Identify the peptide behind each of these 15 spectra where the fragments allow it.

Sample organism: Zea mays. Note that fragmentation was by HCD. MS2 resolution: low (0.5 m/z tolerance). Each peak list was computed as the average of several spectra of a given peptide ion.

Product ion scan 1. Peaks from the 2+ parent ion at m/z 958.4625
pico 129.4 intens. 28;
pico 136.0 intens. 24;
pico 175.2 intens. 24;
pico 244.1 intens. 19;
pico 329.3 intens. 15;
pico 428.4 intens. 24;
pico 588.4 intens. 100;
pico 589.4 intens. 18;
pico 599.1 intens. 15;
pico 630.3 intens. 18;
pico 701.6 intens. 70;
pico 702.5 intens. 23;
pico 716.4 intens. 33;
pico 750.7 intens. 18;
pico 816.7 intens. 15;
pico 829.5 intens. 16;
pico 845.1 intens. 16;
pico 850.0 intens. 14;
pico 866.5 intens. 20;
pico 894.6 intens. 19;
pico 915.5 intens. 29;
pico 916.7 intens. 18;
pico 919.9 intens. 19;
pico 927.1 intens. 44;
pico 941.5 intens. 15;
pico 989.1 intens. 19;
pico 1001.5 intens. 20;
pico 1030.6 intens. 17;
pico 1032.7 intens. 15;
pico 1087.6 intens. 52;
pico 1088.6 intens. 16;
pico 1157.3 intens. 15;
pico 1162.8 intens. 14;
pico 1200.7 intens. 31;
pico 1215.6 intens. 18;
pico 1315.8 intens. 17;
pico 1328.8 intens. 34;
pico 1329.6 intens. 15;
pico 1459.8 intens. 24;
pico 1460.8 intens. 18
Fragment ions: 175.2 is y1 +R, 588.4 is y5, 701.6 is y6 +I, 816.7 is y7 +D, 915.5 is y8 +V, 1030.6 is y9 +D, 1087.6 is y10 +G, 1200.7 is y11 +I, 1315.8 is y12 +D, 1459.8 is y14 +GS, 894.6 is y17(2+) +AEQ, 329.3 is b3 +KAE, 716.4 is b7, 829.5 is b8 +I, 1001.5 is b10 +GD, 1215.6 is b12 +VD, 1328.8 is b13 +I, 850.0 is y16-18(2+), 589.4 is y5 M+1, 702.5 is y6 M+1, 1088.6 is y10 M+1, 1329.6 is b13 M+1, 1460.8 is y14 M+1
Sequence: KAEQGSDIGDVDIPGVC(cam)R, high
Intensity explained: 65%

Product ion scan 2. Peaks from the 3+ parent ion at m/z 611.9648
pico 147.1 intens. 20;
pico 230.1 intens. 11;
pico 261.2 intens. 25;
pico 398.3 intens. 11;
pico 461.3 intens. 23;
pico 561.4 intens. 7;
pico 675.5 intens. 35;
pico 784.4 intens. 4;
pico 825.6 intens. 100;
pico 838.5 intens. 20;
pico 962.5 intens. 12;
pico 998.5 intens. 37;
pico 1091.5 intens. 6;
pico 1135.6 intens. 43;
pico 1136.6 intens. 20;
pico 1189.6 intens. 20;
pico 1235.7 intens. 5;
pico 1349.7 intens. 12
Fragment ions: 147.1 is y1 +K, 261.2 is y2 +N, 461.3 is y4 +LS, 675.5 is y6 +DV, 838.5 is y7 +Y, 998.5 is y8 +C(cam), 1135.6 is y9 +H, 1349.7 is y11 +DV, 825.6 is y15(2+), 1136.6 is y9 M+1
Sequence: LAGATADVHC(cam)YDVLSNK, high
Intensity explained: 81%

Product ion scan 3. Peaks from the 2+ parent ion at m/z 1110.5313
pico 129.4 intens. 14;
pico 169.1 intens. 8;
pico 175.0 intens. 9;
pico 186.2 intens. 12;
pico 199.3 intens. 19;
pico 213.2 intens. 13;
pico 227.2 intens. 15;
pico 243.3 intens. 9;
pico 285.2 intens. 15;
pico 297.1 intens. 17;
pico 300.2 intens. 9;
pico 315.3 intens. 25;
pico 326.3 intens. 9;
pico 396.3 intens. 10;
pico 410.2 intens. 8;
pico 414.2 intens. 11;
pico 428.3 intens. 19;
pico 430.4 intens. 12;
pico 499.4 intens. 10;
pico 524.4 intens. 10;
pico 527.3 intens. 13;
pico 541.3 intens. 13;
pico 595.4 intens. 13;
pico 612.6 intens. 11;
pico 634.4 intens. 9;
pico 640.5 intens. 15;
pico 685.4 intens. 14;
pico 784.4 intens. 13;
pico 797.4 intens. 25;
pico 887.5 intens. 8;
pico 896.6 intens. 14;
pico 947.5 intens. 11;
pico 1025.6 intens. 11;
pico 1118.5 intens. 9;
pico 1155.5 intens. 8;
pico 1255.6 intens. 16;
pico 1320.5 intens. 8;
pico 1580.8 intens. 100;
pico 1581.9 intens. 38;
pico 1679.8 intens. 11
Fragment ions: 634.4 is y5, 797.4 is y6 +Y, 896.6 is y7 +V, 1025.6 is y8 +E, 1255.6 is y10 +TE, 1580.8 is y13 +PDI, 1679.8 is y14 +V, 227.2 is b2 +IL, 541.3 is b5 +EGQ, 640.5 is b6 +V, 243.3 is y2-18, 396.3 is b4-17, 524.4 is b5-17, 199.3 is a2, 1581.9 is y13 M+1
Sequence: ILEGQVPDITEEVYEEDNK, fairly high
Intensity explained: 51%

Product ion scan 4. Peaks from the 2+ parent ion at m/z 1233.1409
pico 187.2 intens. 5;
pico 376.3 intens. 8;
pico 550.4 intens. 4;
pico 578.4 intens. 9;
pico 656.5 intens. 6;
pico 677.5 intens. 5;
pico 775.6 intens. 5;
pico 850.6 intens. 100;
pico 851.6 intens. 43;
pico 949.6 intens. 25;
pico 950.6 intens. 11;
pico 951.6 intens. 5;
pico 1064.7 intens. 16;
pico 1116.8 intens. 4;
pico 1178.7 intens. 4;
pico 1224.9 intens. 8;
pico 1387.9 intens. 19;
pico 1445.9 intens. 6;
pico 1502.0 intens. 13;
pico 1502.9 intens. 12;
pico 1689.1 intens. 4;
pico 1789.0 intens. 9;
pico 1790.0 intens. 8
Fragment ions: 656.5 is y6, 850.6 is y8 +PP, 949.6 is y9 +V, 1064.7 is y10 +D, 1387.9 is y13 +PLL, 1502.0 is y15 +GG, 1789.0 is y18 +TAD, 376.3 is b3 +FEV, 578.4 is b5 +AM, 677.5 is b6 +V, 550.4 is a5, 851.6 is y8 M+1, 950.6 is y9 M+1, 1502.9 is y15 M+1, 1790.0 is y18 M+1
Sequence: FEVAMVTADGGPLLDVPPPEGVVR, fairly high
Intensity explained: 87%

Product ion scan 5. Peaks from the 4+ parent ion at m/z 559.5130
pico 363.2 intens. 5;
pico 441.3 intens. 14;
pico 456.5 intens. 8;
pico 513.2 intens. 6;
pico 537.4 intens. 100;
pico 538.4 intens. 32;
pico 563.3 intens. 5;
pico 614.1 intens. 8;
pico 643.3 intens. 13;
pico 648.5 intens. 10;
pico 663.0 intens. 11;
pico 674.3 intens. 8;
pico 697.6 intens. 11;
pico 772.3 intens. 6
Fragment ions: 537.4 is y4, 643.3 is b5, 772.3 is b6 +E, 663.0 is b11(2+), 363.2 is b3-18, 674.3 is b6-98, 697.6 is b12-18(2+), 538.4 is y4 M+1
Sequence: GRS(ph)FDEHTLSNSSTVPHKR, very low / GRSFDEHTLS(ph)NSSTVPHKR, very low / GRSFDEHTLSNSS(ph)TVPHKR, very low / GRSFDEHTLSNS(ph)STVPHKR, very low

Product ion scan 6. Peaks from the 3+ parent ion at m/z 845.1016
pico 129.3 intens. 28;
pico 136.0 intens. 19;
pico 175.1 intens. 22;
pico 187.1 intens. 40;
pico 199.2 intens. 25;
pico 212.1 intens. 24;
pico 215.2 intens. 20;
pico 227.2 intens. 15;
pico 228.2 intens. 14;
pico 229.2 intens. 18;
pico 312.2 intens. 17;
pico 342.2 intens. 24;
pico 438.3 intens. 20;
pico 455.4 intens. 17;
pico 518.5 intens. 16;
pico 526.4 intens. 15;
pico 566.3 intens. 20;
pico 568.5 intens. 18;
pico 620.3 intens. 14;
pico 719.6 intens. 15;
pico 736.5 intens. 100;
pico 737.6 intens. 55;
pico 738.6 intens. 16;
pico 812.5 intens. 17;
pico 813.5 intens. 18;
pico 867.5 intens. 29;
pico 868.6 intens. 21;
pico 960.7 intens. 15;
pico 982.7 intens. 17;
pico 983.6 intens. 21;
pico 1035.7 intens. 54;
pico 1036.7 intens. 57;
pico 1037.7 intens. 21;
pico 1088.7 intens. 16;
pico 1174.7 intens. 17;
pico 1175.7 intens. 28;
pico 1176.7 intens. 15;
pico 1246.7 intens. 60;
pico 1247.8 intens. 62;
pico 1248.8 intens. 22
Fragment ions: 175.1 is y1 +R, 312.2 is y2 +H, 526.4 is y4 +TL, 736.5 is y6 +PL, 867.5 is y7 +M, 1035.7 is y9 +PA, 518.5 is y9(2+), 1247.8 is y11 +PN(deam), 983.6 is y17(2+), 227.2 is b2 +IL, 455.4 is b4 +NN, 568.5 is b5 +L, 719.6 is y6-17, 438.3 is b4-17, 199.2 is a2, 737.6 is y6 M+1, 1248.8 is y11 M+1
Sequence: ILNNLVTEM(ox)NQPN(deam)PAMPLTLHR, low / ILNNLVTEM(ox)N(deam)QPNPAMPLTLHR, very low / ILNNLVTEM(ox)NQ(deam)PNPAMPLTLHR, very low

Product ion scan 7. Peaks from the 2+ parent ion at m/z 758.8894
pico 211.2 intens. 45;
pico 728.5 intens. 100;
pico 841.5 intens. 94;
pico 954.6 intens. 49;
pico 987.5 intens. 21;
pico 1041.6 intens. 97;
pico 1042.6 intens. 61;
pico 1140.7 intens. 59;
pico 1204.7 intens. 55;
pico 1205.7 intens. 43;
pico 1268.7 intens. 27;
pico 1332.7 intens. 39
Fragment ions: 728.5 is y6, 841.5 is y7 +L, 954.6 is y8 +L, 1041.6 is y9 +S, 1204.7 is y10 +Y, 1332.7 is y12 +GA, 1042.6 is y9 M+1, 1205.7 is y10 M+1
Sequence: LAGAYSLLFM(ox)TADK, fairly high
Intensity explained: 78%

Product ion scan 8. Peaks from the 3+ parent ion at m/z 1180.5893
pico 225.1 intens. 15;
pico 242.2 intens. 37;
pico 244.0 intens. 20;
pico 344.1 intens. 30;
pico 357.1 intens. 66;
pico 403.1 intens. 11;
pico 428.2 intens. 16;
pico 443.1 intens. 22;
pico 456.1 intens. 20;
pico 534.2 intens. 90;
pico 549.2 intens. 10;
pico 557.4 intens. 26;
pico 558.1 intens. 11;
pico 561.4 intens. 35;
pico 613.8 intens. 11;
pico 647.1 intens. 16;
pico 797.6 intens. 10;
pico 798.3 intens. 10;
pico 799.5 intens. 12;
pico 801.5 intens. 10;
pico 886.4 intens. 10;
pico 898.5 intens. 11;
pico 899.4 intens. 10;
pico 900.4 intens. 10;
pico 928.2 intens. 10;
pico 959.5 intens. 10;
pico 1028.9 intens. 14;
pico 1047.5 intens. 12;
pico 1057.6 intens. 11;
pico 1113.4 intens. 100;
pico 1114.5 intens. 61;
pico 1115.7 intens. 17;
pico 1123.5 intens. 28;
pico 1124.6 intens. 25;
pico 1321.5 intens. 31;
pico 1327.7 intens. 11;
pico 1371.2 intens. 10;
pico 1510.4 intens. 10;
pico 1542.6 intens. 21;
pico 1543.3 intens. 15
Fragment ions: 549.2 is y5, 344.1 is y6(2+) +H, 959.5 is y9 +SSV, 1113.4 is y11 +PG, 557.4 is y11(2+), 1327.7 is y13 +TL, 1321.5 is y26(2+), 1371.2 is y27(2+) +V, 1542.6 is y30(2+) +PVM(ox), 242.2 is b2 +IQ, 357.1 is b3 +D, 456.1 is b4 +V, 898.5 is b8, 403.1 is y4-17, 225.1 is b2-17, 799.5 is b7 or b15(2+), 928.2 is y18(2+) or b18-18(2+), 1114.5 is y11 M+1
Sequence: IQDVPVM(ox)VPLTSQ(deam)GDSTSVIQTLPGSSVHESGTR, low / IQDVPVM(ox)VPLTSQGDSTSVIQ(deam)TLPGSSVHESGTR, very low

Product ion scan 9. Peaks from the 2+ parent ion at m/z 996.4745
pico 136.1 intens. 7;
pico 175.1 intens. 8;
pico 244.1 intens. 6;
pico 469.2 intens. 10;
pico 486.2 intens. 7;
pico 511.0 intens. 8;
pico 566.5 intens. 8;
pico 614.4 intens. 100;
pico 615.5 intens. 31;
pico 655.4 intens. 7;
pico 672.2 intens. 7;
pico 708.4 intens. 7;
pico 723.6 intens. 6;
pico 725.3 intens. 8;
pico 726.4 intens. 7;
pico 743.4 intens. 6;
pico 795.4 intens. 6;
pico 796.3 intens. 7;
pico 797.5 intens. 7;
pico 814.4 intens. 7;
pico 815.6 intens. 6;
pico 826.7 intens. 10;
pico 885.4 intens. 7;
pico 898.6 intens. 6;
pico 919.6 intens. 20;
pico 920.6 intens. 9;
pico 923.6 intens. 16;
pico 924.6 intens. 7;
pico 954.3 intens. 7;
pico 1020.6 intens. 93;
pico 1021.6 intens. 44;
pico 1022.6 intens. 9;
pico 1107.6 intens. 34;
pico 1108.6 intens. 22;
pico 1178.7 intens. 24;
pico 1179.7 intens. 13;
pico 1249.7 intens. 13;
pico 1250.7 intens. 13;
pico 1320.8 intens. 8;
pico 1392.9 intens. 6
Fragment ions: 175.1 is y1 +R, 614.4 is y6, 923.6 is y9 +PPD, 1020.6 is y10 +P, 1107.6 is y11 +S, 1178.7 is y12 +A, 1249.7 is y13 +A, 1320.8 is y14 +A, 486.2 is b6, 672.2 is b8 +DA, 743.4 is b9 +A, 814.4 is b10 +A, 885.4 is b11 +A, 244.1 is y2-18, 469.2 is b6-17, 655.4 is b8-17, 725.3 is b9-18, 796.3 is b10-18, 954.3 is b12-18, 615.5 is y6 M+1, 924.6 is y9 M+1, 1021.6 is y10 M+1, 1108.6 is y11 M+1, 1179.7 is y12 M+1
Sequence: GGGANEDAAAASPPPDPAALSR, fairly high
Intensity explained: 78%

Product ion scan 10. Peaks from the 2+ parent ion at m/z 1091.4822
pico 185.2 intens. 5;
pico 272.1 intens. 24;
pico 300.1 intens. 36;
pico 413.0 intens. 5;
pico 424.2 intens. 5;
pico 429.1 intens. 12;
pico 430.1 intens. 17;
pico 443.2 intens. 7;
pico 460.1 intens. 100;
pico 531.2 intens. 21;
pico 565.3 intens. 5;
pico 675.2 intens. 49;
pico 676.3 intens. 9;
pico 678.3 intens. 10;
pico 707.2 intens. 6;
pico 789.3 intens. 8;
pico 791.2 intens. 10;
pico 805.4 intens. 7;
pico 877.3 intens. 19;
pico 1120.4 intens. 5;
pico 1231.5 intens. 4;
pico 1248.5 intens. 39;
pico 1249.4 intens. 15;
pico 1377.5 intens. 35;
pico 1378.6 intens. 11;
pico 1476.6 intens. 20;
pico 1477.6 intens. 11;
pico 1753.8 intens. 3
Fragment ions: 460.1 is y4, 531.2 is y5 +A, 675.2 is y7 +GS, 877.3 is y9 +SN(deam), 1248.5 is y13, 1377.5 is y14 +E, 1476.6 is y15 +V, 1753.8 is y17 +NY, 300.1 is b2 +IW, 429.1 is b3 +E, 805.4 is b6 +NYV, 1120.4 is b9 +EGE, 443.2 is y4-17, 1231.5 is y13-17, 272.1 is a2, 678.3 is a5, 676.3 is y7 M+1, 1249.4 is y13 M+1, 1378.6 is y14 M+1, 1477.6 is y15 M+1
Sequence: IWENYVEGENASN(deam)GSAPESK, fairly high
Intensity explained: 88%

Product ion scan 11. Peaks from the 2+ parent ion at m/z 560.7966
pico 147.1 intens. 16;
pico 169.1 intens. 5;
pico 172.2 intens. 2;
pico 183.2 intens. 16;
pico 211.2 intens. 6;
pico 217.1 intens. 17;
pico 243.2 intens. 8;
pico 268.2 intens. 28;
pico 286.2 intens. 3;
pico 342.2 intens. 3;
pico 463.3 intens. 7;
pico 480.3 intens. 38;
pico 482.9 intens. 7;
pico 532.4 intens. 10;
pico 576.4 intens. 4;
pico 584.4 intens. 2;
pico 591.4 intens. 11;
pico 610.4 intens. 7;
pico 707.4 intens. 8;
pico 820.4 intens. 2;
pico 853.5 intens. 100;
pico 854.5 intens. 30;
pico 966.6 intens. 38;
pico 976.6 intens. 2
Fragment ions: 147.1 is y1 +K, 480.3 is y3 +WF, 853.5 is y6 +MIE, 966.6 is y7 +I, 532.4 is y8(2+) +P, 268.2 is b3 +GPI, 463.3 is y3-17, 591.4 is y4-18, 854.5 is y6 M+1
Sequence: GPIMIEWFK, high
Intensity explained: 75%

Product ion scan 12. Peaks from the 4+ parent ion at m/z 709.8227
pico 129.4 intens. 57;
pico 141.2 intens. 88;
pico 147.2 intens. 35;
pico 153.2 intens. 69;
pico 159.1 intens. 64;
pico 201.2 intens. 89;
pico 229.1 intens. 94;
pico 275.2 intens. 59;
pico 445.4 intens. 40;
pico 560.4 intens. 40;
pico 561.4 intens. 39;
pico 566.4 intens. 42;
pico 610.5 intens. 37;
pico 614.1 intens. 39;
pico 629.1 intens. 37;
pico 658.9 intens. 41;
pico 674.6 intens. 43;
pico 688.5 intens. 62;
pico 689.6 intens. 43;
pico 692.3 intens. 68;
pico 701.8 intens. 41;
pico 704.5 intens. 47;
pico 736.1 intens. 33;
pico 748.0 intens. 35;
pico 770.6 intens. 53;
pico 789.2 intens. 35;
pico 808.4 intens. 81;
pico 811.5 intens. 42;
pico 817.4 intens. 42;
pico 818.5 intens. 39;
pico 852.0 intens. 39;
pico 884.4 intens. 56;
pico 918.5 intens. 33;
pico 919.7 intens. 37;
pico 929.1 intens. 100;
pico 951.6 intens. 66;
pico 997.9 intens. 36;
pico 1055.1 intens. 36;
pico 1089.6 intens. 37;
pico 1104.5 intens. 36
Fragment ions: 147.2 is y1 +K, 275.2 is y3 +GA, 445.4 is y5 +AV, 560.4 is y6 +D, 688.5 is y7 +Q, 817.4 is y8 +E, 918.5 is y9 +T, 1089.6 is y12 +GGG, 929.1 is y19(2+), 997.9 is y20(2+) +H, 1055.1 is y21(2+) +D, 1104.5 is y22(2+) +V, 852.0 is y25(3+) +MIT, 884.4 is y26(3+) +P, 159.1 is a2, 770.6 is y23(3+) or y16-18(2+)
Sequence: GEPMITVDHPTTEHSDGGGTEQDAVGAK, high
Intensity explained: 38%

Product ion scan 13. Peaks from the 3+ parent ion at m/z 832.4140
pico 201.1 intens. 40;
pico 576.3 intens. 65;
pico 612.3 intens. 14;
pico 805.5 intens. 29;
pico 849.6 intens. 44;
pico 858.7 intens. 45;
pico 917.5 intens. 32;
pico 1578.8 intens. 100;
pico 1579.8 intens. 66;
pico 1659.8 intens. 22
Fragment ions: 576.3 is y5, 1578.8 is y14, 858.7 is y15(2+) +H, 849.6 is y15-18(2+), 917.5 is y8 or b8, 1579.8 is y14 M+1
Sequence: FISGVFEHPFSDQSLLDIVGC(cam)K, low

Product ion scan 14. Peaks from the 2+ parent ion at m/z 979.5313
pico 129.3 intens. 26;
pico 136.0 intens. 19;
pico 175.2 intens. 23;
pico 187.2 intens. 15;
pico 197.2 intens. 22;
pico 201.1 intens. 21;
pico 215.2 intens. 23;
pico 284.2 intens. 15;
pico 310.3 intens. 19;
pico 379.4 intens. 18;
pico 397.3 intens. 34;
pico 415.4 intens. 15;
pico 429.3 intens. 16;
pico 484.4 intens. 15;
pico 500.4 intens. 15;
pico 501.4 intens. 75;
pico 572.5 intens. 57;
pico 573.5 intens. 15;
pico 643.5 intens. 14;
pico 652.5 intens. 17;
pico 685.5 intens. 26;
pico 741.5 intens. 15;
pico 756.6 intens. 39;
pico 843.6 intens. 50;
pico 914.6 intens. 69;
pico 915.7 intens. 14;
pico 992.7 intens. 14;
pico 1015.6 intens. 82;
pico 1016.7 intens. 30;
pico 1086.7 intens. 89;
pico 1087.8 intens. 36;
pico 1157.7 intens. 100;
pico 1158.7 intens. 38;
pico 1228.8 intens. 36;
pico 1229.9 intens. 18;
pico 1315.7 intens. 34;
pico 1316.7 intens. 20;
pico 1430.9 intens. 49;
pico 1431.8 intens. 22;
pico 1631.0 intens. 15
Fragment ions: 175.2 is y1 +R, 501.4 is y5, 572.5 is y6 +A, 685.5 is y7 +L, 756.6 is y8 +A, 843.6 is y9 +S, 914.6 is y10 +A, 1015.6 is y11 +T, 1086.7 is y12 +A, 1157.7 is y13 +A, 1228.8 is y14 +A, 1315.7 is y15 +S, 1430.9 is y16 +D, 1631.0 is y18 +SL, 215.2 is b2 +IT, 415.4 is b4 +LS, 643.5 is b6 +LD, 484.4 is y5-17, 197.2 is b2-18, 310.3 is b3-18, 397.3 is b4-18, 187.2 is a2, 500.4 is a5, 573.5 is y6 M+1, 915.7 is y10 M+1, 1016.7 is y11 M+1, 1087.8 is y12 M+1, 1158.7 is y13 M+1, 1229.9 is y14 M+1, 1316.7 is y15 M+1, 1431.8 is y16 M+1
Sequence: ITLSLDSAAATASALAPSAAR, high
Intensity explained: 87%

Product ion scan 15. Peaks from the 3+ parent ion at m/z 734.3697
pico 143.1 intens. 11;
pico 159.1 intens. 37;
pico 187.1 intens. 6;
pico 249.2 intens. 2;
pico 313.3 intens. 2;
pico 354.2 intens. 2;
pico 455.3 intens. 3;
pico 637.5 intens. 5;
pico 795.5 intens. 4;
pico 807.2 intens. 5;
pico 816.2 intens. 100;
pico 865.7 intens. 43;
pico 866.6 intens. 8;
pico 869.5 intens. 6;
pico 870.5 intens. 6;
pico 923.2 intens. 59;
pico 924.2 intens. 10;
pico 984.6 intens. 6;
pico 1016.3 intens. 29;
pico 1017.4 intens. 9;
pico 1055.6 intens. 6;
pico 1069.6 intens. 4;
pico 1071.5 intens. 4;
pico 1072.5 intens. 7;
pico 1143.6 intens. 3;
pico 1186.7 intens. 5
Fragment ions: 637.5 is y12(2+), 816.2 is y16(2+), 865.7 is y17(2+) +V, 923.2 is y18(2+) +D, 1016.3 is y19(2+) +W, 313.3 is y2-18, 1071.5 is y10-18, 1143.6 is y11-17, 143.1 is a2, 159.1 is W immonium
Sequence: GLWDVAAQSLAGAEDSELGRR, fairly high
Intensity explained: 77%